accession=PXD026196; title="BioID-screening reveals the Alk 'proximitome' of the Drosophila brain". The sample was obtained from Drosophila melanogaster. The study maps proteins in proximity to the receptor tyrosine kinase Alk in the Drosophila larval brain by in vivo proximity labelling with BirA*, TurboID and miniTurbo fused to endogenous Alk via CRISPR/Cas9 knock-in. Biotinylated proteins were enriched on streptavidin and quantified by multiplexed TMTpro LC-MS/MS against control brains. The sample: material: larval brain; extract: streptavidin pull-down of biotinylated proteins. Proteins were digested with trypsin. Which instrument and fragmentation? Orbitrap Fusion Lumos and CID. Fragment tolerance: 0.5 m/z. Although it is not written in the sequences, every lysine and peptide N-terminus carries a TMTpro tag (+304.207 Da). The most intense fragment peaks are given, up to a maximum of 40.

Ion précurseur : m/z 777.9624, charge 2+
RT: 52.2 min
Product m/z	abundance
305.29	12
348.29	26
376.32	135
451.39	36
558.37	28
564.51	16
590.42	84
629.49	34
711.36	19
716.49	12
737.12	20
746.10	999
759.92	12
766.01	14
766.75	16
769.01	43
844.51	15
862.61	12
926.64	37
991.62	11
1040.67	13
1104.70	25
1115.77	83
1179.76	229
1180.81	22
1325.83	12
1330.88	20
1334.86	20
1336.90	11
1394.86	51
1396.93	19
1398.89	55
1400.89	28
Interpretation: APGVSQM[Oxidation]LK (almost certain)
Mods: oxidation on M7
Elemental formula: C56[13C]14H121N13[15N]4O19S
Theoretical neutral mass: 1553.9096 Da
Bonds covered: 5 of 8
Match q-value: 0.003
Peaks accounted for: 348.29 (a1), 376.32 (b1), 451.39 (y1), 564.51 (y2), 590.42 (y8²⁺), 629.49 (b4), 716.49 (b5), 769.01 (precursor-H2O²⁺), 926.64 (y5), 991.62 (b7), 1104.70 (b8), 1179.76 (y8), 1180.81 (y8+i)